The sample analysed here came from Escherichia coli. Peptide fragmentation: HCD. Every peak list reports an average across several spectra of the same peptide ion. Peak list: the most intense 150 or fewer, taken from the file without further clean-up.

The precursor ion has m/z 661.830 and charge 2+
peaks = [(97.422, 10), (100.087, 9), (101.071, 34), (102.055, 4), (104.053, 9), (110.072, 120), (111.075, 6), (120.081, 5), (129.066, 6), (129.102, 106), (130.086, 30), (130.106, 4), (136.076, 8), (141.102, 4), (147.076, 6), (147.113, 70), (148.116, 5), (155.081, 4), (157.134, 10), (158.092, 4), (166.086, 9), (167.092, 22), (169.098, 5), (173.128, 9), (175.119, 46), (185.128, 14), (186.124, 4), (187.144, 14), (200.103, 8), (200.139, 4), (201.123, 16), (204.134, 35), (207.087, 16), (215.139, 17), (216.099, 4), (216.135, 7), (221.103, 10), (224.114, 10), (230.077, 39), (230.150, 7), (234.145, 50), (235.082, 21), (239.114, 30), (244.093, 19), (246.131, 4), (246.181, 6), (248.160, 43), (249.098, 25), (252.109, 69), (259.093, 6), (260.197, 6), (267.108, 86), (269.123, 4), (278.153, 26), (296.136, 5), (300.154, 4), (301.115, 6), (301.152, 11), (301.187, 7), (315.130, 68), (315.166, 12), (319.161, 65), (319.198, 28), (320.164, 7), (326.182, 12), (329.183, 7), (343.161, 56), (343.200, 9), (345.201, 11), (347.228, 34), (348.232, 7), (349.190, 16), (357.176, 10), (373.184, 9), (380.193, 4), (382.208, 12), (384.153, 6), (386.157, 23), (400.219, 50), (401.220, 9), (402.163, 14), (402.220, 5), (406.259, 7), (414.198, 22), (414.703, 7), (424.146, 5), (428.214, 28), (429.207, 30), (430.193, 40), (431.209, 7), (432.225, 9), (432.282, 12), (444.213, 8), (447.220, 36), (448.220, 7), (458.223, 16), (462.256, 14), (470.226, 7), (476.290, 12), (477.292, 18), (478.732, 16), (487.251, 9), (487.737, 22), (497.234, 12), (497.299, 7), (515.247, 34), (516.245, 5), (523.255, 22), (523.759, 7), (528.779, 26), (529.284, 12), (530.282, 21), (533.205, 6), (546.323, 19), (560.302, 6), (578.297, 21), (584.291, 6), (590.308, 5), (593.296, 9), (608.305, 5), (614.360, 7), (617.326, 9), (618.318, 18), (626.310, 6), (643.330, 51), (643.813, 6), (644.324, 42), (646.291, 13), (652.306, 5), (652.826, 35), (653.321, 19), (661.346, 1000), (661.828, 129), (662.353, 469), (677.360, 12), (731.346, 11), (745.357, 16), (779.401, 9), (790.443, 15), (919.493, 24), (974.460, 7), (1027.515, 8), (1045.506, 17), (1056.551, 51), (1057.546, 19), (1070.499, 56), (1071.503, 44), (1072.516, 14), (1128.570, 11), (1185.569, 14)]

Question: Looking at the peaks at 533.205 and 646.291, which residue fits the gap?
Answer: Gap: 113.086 | Match: leucine or isoleucine (L/I) | Residue mass: 113.084

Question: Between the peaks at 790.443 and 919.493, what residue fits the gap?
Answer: Taking the difference yields 129.050, in agreement with glutamate (E), residue mass 129.043.

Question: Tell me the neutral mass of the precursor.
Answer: 1321.645 Da, which is the difference m/z − 1.00728 multiplied by 2.

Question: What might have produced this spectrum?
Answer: HEHELVTQAMK
Certainty: almost certain, 99%
Competing matches: none found

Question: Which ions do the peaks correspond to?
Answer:
ion	m/z
Imm-Q	101.07
Imm-E	102.06
Imm-M	104.05
Imm-H	110.07
Imm-H 13C	111.08
y1-18	129.10
y1-17	130.09
y1-18 13C	130.11
y1	147.11
y1 13C	148.12
a2	239.11
b2-18	249.10
b2	267.11
y2	278.15
int(TQA)	301.15
int(VTQ)	329.18
y3	349.19
b6^2	373.18
int(HEL)	380.19
b3-18	386.16
int(VTQA)	400.22
int(VTQA) 13C	401.22
int(VTQA) 13C2	402.22
b8-18^2	478.73
b8^2	487.74
b9^2	523.26
b9^2 13C	523.76
y9^2	528.78
y9^2 13C	529.28
b4	533.21
y5	578.30
y10-18^2	584.29
y10^2	593.30
b5	646.29
precursor-18^2	652.83
precursor-18^2 13C	653.32
precursor^2	661.83
y6	677.36
b6	745.36
y7	790.44
y8	919.49
b8	974.46
b9	1045.51
y9	1056.55
y9 13C	1057.55